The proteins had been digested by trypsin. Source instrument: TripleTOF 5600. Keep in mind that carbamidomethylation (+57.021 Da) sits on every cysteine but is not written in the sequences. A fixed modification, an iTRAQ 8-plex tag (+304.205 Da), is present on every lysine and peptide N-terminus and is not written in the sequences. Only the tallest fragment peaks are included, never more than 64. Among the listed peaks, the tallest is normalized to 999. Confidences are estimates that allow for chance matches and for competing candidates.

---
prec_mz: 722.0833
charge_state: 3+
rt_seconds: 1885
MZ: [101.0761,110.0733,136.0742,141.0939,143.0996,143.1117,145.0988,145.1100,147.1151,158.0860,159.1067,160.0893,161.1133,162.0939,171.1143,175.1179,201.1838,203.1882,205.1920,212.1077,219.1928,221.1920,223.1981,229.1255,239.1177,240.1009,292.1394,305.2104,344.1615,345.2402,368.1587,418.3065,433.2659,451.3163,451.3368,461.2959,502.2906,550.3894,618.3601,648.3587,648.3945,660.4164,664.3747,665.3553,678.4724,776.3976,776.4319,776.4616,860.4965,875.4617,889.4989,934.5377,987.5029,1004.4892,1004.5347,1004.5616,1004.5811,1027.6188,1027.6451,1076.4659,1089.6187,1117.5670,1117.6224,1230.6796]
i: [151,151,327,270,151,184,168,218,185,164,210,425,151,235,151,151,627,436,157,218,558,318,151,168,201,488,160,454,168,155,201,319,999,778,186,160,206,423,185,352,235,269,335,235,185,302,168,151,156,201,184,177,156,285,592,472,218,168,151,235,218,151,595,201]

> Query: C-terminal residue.
K = lysine.

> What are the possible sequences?
QSQQLDLLQQQVK, almost certain, 99%

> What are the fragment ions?
305.2104,whole tag
433.2659,b1
451.3163,y1
502.2906,b2-18
550.3894,y2
648.3587,b3
776.4319,b4
889.4989,b5
987.5029,b6-17
1004.5347,b6
1089.6187,a7
1117.6224,b7
1230.6796,b8

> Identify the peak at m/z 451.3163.
The peak at m/z 451.3163 belongs to y1, i.e. the last residue (K), charge 1+.

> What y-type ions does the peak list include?
y1 and y2.